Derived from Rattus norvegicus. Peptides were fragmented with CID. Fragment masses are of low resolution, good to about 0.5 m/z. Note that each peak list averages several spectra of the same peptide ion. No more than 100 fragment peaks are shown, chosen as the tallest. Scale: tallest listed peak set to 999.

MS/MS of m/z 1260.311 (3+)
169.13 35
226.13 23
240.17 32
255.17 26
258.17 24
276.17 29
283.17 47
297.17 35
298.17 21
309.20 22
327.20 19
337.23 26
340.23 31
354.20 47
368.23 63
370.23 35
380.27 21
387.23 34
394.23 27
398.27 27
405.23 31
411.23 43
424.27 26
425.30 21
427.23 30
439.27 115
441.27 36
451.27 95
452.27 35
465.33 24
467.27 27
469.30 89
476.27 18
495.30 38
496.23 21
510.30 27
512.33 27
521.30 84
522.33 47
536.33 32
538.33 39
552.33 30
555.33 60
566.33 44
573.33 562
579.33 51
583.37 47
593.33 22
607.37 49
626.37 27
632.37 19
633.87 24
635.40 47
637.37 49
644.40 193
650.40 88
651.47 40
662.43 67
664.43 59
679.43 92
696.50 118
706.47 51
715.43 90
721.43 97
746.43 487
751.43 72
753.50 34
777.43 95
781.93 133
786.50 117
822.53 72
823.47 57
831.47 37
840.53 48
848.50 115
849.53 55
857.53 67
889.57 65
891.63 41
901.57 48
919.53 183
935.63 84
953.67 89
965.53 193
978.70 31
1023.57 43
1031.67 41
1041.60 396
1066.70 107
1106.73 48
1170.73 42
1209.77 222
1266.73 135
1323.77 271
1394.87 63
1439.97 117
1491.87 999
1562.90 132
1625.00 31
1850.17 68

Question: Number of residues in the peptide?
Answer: Residue count: 43.

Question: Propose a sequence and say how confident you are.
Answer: ALANVNIGSLIC(cam)NVGAGGPAPAAGAAPAGGPAPSAAAAPAEEK [99%]

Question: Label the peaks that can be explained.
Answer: 276.17 y2 | 405.23 y3 | 476.27 y4 | 573.33 y5 | 644.40 y6 | 715.43 y7 | 786.50 y8 | 857.53 y9 | 1041.60 y11 | 521.30 y11(2+) | 1266.73 y14 | 633.87 y14(2+) | 1323.77 y15 | 662.43 y15(2+) | 1394.87 y16 | 1491.87 y17 | 746.43 y17(2+) | 1562.90 y18 | 781.93 y18(2+) | 965.53 y23(2+) | 1106.73 y27(2+) | 1170.73 y29(2+) | 370.23 b4 | 469.30 b5 | 583.37 b6 | 696.50 b7 | 753.50 b8 | 953.67 b10 | 1066.70 b11 | 1439.97 b14 | 1625.00 b17 | 1850.17 b20 | 258.17 y2-18 | 387.23 y3-18 | 626.37 y6-18 | 1023.57 y11-18 | 451.27 b5-18 | 679.43 b7-17 | 822.53 b9-18 | 935.63 b10-18 | 1209.77 y13 or b12-17

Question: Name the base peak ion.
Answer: The ion at m/z 1491.87 is y17, corresponding to the last 17 residues (PAGGPAPSAAAAPAEEK), charge 1+.

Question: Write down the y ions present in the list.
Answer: y2, y3, y4, y5, y6, y7, y8, y9, y11, y14, y15, y16, y17, y18, y23, y27 and y29.

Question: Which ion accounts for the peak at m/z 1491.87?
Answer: Identity of m/z 1491.87: y17 - the last 17 residues (PAGGPAPSAAAAPAEEK), charge 1+.